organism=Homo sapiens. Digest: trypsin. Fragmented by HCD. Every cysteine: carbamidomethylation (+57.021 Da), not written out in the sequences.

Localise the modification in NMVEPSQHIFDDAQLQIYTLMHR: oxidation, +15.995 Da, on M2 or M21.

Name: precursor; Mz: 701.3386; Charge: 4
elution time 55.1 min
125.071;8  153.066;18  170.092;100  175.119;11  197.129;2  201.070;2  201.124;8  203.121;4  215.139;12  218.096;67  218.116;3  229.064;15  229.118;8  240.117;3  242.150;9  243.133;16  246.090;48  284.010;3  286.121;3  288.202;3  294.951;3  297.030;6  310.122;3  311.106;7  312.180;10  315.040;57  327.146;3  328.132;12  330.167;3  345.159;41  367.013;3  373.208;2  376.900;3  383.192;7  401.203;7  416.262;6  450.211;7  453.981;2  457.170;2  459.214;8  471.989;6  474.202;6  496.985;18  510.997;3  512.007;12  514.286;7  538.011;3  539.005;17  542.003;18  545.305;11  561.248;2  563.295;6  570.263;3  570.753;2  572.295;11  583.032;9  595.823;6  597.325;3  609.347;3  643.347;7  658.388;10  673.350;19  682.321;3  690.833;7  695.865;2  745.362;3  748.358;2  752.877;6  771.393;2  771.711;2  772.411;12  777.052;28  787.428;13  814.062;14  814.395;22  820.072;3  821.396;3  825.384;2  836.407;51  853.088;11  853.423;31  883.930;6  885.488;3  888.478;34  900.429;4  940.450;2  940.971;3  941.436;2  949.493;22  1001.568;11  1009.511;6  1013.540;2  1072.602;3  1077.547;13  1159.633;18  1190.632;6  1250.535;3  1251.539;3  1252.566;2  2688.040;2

The evidence from b2 at 246.090, b3 at 345.159 and y6 at 836.407 fits M21 and not M2. Site assignment: M21 (NMVEPSQHIFDDAQLQIYTLM(ox)HR).

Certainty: 99%
Matched peaks:
- a2, 218.096
- y6, 836.407
- b2, 246.090
- b3, 345.159
- y21 3+ 13C, 853.423
- y19 3+, 777.052
- y7, 949.493
- y5, 673.350
- b2-NH3, 229.064
- y8, 1077.547
- b3-NH3, 328.132
- y6-CH4SO, 772.411
- y1, 175.119
- y4, 572.295
- y21 3+, 853.088
- y2, 312.180
- y3, 459.214
- internal-PSQH, 450.211
- b4, 474.202
- y9 2+, 595.823
- internal-PSQHI, 563.295
- y14 2+, 883.930
- y9, 1190.632
- y12 2+, 752.877
- y7-CH4SO, 885.488
- y20 3+, 820.072
- y5-CH4SO, 609.347
- b3-H2O, 327.146
- b4-NH3, 457.170